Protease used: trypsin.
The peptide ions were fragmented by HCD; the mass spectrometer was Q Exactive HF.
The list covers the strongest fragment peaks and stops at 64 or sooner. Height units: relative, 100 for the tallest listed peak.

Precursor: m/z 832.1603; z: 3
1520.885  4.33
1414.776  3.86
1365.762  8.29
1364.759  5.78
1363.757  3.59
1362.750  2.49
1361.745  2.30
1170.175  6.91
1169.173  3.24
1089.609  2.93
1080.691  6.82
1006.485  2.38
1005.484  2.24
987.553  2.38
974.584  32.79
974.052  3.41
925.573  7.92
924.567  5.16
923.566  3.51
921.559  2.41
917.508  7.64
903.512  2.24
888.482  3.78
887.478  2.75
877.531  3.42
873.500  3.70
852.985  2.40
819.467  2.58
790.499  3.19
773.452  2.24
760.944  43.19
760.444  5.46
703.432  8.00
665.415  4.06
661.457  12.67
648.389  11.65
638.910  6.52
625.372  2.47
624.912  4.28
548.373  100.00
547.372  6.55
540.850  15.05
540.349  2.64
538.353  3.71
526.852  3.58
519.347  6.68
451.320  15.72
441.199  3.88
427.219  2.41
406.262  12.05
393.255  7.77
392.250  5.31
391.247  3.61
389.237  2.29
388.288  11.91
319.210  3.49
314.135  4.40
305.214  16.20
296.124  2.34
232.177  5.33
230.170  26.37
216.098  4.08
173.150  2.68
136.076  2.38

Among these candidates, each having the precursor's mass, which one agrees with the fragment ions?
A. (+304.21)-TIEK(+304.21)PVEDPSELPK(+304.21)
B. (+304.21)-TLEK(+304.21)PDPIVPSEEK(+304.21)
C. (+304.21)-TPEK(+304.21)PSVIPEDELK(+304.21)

Chosen: A ((+304.21)-TIEK(+304.21)PVEDPSELPK(+304.21)). Tally of matched b and y ions: 20 for A, 7 for B and 2 for C.

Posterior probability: 99%
Peak annotations:
- 296.124: PSE-H2O internal
- 305.214: cleaved tag
- 314.135: PSE internal
- 406.262: b1
- 427.219: PSEL internal
- 441.199: PVED internal
- 451.320: y1
- 519.347: b2
- 540.850: b4^2
- 548.373: y2
- 638.910: b6^2
- 648.389: b3
- 661.457: y3
- 703.432: b7^2
- 760.944: b8^2
- 790.499: y4
- 852.985: b10^2
- 877.531: y5
- 917.508: b11^2
- 974.052: b12^2
- 974.584: y6
- 1080.691: b4
- 1089.609: y7
- 1414.776: y10
- 1520.885: b8